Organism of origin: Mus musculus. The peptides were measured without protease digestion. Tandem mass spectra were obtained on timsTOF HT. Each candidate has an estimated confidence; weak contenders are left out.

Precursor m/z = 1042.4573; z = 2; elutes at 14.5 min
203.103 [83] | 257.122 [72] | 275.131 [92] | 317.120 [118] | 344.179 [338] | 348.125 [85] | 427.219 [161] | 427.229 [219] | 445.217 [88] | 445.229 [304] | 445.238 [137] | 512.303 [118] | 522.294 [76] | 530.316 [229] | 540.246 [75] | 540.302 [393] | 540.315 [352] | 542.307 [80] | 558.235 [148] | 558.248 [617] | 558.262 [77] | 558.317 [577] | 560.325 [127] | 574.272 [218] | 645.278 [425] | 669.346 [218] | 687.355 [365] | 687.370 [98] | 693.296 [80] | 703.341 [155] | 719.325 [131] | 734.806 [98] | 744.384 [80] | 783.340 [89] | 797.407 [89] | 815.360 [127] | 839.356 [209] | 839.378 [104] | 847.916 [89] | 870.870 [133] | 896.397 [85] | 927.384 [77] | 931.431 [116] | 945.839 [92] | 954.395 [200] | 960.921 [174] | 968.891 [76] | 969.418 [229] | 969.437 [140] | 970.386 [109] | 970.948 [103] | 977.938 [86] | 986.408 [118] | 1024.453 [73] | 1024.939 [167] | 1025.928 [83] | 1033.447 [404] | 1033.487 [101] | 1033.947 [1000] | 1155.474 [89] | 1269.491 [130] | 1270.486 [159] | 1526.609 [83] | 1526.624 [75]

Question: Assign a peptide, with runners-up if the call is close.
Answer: {"LTETIEGADAEDGHSPGEQQ": "99%"}

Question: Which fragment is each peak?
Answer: {"parent-NH3++": 1033.947, "y5": 558.248, "b5": 558.317, "y6": 645.278, "parent-H2O++": 1033.447, "b5-H2O": 540.302, "b6": 687.355, "b3": 344.179, "b4": 445.229, "a5": 530.316, "b19++": 969.418, "b6-H2O": 669.346, "y8": 839.356, "y9": 954.395, "b19-NH3++": 960.921, "b4-H2O": 427.219, "y12 isotope": 1270.486, "y17++": 870.870, "y12": 1269.491, "y2": 275.131, "b8-H2O": 797.407, "b18-H2O++": 896.397, "y15": 1526.609, "b7": 744.384, "y5-H2O": 540.246, "y2-H2O": 257.122}

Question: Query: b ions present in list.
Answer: b3, b4, b5, b6, b7 and b19.